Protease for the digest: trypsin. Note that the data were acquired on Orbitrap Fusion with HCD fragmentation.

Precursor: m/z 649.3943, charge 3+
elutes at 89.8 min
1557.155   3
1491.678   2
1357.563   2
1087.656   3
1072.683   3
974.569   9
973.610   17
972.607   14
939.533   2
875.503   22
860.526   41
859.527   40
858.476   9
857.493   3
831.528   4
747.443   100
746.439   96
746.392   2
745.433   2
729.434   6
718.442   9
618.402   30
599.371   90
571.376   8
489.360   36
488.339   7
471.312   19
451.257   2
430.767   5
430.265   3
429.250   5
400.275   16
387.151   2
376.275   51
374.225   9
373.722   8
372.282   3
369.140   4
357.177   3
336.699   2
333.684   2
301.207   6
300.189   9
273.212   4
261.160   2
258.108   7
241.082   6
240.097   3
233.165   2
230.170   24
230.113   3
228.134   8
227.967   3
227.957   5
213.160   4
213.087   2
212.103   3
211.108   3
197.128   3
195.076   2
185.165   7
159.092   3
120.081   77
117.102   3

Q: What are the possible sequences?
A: [+229.1629]-AVAQFLLVQEELK[+229.1629]
Posterior probability: 99%
Alternative assignments: n/a

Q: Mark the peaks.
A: immonium F (120.081) | internal-LV-CO (185.165) | internal-LV (213.160) | internal-VQ (228.134) | internal-QE-CO (230.113) | tag ion (230.170) | internal-FL-CO (233.165) | internal-QE-H2O (240.097) | internal-QE (258.108) | internal-FL (261.160) | a1 (273.212) | b1 (301.207) | internal-VQE (357.177) | internal-QEE-H2O (369.140) | a2 (372.282) | y4²⁺ (374.225) | y1 (376.275) | internal-QEE (387.151) | b2 (400.275) | y5-H2O²⁺ (429.250) | b3 (471.312) | y2 (489.360) | a4 (571.376) | b4 (599.371) | y3 (618.402) | a5 (718.442) | y4-H2O (729.434) | b5 (746.439) | y4 (747.443) | a6 (831.528) | y5-H2O (857.493) | y5-NH3 (858.476) | b6 (859.527) | b6 isotope (860.526) | y5 (875.503) | b7 (972.607) | y6 (974.569) | y7 (1087.656)